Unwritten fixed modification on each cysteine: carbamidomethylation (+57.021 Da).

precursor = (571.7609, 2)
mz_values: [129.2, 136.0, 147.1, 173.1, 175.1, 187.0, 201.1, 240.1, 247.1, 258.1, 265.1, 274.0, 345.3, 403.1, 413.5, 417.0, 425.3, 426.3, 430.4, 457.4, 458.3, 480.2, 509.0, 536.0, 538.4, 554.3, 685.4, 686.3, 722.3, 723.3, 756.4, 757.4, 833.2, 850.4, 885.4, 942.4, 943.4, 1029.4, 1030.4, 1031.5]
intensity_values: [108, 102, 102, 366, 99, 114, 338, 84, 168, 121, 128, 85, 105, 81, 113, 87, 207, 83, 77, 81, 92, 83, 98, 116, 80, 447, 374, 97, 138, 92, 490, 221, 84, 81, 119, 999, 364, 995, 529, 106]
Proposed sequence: ISGEAMESYR 0.99
Modified residues: none | Monoisotopic mass: 1141.5074 Da | Precursor error: -0.1 ppm | Intensity explained: 75% | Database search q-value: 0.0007 | Measured neutral mass: 1141.507 Da
Interpreted peaks:
y1: 175.1
y3: 425.3
y4: 554.3
y5: 685.4
y6: 756.4
y7: 885.4
y8: 942.4
y9: 1029.4
b2: 201.1
b3: 258.1
b5: 458.3
b3-H2O: 240.1
a2: 173.1
a5: 430.4
imm. Y: 136.0
y3 13C: 426.3
y5 13C: 686.3
y6 13C: 757.4
y8 13C: 943.4
y9 13C: 1030.4

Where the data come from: Enzymatic digestion was performed using trypsin. The instrument was Orbitrap Fusion, and the fragmentation method was HCD. Fragments were measured at unit resolution, so match them within 0.5 m/z.